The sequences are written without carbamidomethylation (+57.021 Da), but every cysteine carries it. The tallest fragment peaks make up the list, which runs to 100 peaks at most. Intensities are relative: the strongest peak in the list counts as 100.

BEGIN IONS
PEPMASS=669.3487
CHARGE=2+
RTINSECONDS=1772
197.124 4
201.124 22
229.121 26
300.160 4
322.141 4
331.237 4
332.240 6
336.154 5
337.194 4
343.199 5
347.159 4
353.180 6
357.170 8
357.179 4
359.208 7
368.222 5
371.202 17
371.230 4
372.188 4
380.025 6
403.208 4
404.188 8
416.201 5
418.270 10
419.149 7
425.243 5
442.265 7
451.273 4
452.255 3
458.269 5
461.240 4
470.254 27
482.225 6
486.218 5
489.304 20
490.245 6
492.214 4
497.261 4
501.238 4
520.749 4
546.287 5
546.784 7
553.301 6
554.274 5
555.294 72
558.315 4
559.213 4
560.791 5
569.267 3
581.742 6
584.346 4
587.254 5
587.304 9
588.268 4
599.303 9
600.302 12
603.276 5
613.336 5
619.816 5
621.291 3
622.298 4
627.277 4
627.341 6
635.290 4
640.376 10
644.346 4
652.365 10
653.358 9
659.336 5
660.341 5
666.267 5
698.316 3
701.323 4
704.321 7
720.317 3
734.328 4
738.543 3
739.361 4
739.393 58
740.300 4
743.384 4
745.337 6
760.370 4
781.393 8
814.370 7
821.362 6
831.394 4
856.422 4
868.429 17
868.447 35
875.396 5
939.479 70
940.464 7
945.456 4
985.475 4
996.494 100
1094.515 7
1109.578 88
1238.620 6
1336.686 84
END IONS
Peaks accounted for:
a2	201.124
b2	229.121
internal-SYA	322.141
y3	331.237
internal-ASIA	343.199
y4	418.270
a5	442.265
b5-H2O	452.255
y9-H2O++	461.240
b5	470.254
y5	489.304
y10-NH3++	490.245
y11-H2O++	546.287
y11-NH3++	546.784
y11++	555.294
b6	599.303
y12++	619.816
y6	652.365
precursor-H2O++	660.341
y7	739.393
b8-H2O	831.394
y8	868.447
y9	939.479
y10	996.494
y11	1109.578
y12	1238.620
Suggested sequence: VELGAESYASIAK
Match confidence: very strong, 99%
PTMs: none
Formula: C59H96N14O21
Precursor error: -3.4 ppm
Matched intensity: 56%
Backbone bonds with an ion: 10 of 12
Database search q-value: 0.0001
From protein: Efflux pump membrane transporter (acrB2, A0A0H3C4R5)
Location: 269-281
Species: Caulobacter vibrioides
Measured neutral mass: 1336.683 Da
Stretches of unproven order: I11-K13

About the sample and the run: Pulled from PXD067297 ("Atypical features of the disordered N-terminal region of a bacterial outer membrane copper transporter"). The sample was sourced from Caulobacter vibrioides NA1000. Sample details: strain: NA1000; medium: PYE. Digestion of the proteins employed trypsin. Acquisition instrument: timsTOF Pro.